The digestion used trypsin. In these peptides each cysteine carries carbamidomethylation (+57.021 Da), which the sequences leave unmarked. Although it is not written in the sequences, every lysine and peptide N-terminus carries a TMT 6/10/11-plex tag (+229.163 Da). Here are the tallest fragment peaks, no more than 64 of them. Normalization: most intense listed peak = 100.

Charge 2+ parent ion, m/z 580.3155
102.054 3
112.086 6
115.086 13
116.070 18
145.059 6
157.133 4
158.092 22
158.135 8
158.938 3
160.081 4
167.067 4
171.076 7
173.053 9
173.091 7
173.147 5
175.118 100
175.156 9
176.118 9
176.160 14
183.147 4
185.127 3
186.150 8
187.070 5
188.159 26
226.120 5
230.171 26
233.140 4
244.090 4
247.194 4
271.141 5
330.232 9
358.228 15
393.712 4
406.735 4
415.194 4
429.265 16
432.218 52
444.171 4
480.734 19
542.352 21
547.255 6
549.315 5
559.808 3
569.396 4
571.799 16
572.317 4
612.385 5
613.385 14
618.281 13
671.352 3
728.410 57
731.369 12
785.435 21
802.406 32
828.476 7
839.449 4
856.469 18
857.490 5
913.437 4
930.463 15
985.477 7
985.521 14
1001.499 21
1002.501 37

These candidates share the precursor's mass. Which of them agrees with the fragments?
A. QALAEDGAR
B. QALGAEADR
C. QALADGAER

Option: C; peptide: QALADGAER.

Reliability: 99%
Fragment assignments: 175.118 = y1; 432.218 = y4; 547.255 = y5; 618.281 = y6; 731.369 = y7; 802.406 = y8; 358.228 = b1; 429.265 = b2; 542.352 = b3; 613.385 = b4; 728.410 = b5; 785.435 = b6; 856.469 = b7; 985.521 = b8; 158.092 = y1-NH3; 415.194 = y4-NH3; 839.449 = b7-NH3; 330.232 = a1; 828.476 = a7; 571.799 = prec-NH3(2+); 157.133 = internal AL-CO; 185.127 = internal AL; 187.070 = internal AD; 244.090 = internal ADG; 102.054 = Imm-E; 112.086 = Imm-R-NH3; 230.171 = intact tag